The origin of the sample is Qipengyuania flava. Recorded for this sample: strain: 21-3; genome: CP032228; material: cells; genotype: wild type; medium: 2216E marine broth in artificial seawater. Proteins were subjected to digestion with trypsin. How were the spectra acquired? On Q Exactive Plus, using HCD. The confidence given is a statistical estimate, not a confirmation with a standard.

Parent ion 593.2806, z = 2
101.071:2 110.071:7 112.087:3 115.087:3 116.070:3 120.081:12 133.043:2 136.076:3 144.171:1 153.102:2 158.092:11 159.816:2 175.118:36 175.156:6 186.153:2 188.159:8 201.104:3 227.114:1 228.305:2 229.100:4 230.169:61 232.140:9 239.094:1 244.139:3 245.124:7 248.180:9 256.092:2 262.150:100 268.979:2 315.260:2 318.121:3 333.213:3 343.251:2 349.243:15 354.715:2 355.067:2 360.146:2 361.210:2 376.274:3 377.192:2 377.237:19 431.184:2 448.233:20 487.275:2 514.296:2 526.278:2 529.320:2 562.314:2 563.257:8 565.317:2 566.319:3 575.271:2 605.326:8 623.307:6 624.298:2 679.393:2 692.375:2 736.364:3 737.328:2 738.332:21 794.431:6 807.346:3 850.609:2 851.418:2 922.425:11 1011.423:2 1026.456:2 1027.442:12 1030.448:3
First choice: [+229.1629]-MFDDLC[+57.0215]R (almost certain, 98%)
Modified residues: a TMT 6/10/11-plex tag on the N-terminus and carbamidomethylation on C6
Molecular formula: C47[13C]4H81N12[15N]O15S2
Monoisotopic mass: 1184.5521 Da
Error: -4.6 ppm
Backbone bonds with an ion: 5 of 6
Taxon: Qipengyuania flava
Stretches of unproven order: F2-D3
Fragment annotation: 112.087 = imm. R-NH3 | 120.081 = imm. F | 133.043 = imm. C(cam) | 158.092 = y1-NH3 | 175.118 = y1 | 230.169 = intact tag | 318.121 = y2-NH3 | 333.213 = a1 | 361.210 = b1 | 448.233 = y3 | 563.257 = y4 | 623.307 = b3 | 738.332 = b4 | 807.346 = y6-H2O | 851.418 = b5